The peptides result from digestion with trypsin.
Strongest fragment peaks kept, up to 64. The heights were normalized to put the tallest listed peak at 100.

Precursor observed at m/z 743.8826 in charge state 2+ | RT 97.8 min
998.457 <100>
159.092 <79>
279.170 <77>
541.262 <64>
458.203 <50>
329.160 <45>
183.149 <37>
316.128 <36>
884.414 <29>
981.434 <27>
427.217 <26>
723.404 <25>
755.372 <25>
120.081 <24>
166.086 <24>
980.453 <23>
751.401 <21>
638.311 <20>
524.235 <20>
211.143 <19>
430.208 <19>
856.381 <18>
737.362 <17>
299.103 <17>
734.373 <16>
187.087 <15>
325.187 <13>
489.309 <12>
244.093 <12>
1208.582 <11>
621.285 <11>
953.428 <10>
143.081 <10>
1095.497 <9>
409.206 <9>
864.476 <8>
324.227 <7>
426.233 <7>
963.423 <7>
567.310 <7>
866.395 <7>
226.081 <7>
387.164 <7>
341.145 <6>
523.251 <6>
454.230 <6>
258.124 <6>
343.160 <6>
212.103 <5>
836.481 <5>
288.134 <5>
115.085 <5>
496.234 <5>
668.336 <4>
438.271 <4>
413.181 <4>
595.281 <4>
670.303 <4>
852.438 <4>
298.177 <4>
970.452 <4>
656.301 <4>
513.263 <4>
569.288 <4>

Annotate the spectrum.
115.085,a2+
120.081,imm. F
143.081,b2+
159.092,imm. W
166.086,y1+
183.149,PI-CO internal
211.143,PI internal
212.103,NP internal
226.081,EN-H2O internal
244.093,EN internal
258.124,AW internal
279.170,y2+
288.134,WE-CO internal
298.177,PTV internal
316.128,WE internal
324.227,PII internal
325.187,NPI internal
329.160,b3+
341.145,ENP internal
343.160,VEN internal
387.164,AWE internal
413.181,WEP internal
427.217,EPTV internal
430.208,a4+
438.271,NPII internal
454.230,ENPI internal
458.203,b4+
489.309,y4+
541.262,PTVEN internal
638.311,PTVENP internal
656.301,b6+
737.362,b7-H2O+
755.372,b7+
866.395,b8-H2O+
884.414,b8+
980.453,b9-H2O+
981.434,b9-NH3+
998.457,b9+
1208.582,b11+

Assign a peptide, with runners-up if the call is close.
AAWEPTVENPIIF (very strong)

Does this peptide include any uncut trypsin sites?
None were missed.

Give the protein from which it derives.
2-isopropylmalate synthase (SMACR_05453, A0A8S8ZLV2), residues 202 to 214.

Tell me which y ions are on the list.
y1, y2 and y4.